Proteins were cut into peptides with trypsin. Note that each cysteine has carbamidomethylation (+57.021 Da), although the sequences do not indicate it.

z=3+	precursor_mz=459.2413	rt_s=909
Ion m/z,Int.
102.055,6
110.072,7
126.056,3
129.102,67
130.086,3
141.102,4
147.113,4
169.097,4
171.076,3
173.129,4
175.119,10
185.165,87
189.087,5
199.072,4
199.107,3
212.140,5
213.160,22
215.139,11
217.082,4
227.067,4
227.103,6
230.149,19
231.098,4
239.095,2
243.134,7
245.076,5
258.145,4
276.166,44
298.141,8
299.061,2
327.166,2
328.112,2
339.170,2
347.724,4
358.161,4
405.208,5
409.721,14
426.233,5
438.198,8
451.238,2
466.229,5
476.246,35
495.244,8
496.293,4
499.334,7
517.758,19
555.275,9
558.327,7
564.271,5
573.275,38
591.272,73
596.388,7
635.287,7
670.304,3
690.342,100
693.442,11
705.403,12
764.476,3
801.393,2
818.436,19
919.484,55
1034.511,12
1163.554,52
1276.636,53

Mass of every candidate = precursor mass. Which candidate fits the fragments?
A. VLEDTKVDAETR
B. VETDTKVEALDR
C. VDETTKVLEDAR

Candidate A, VLEDTKVDAETR. b and y ions matched: 14 for A, 2 for B and 2 for C.

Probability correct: 0.99
Identified fragments:
102.055 imm E
175.119 y1+
185.165 a2+
189.087 int DT-CO
199.072 int DT-H2O
212.140 int TK-H2O
213.160 b2+
215.139 int LE-CO
217.082 int DT
227.067 int ED-H2O
230.149 int TK
231.098 int ET
243.134 int LE
245.076 int ED
276.166 y2+
358.161 int LED
405.208 y3+
409.721 y7++
451.238 y8-H2O++
476.246 y4+
517.758 y9++
573.275 y10-H2O++
591.272 y5+
690.342 y6+
818.436 y7+
919.484 y8+
1034.511 y9+
1163.554 y10+
1276.636 y11+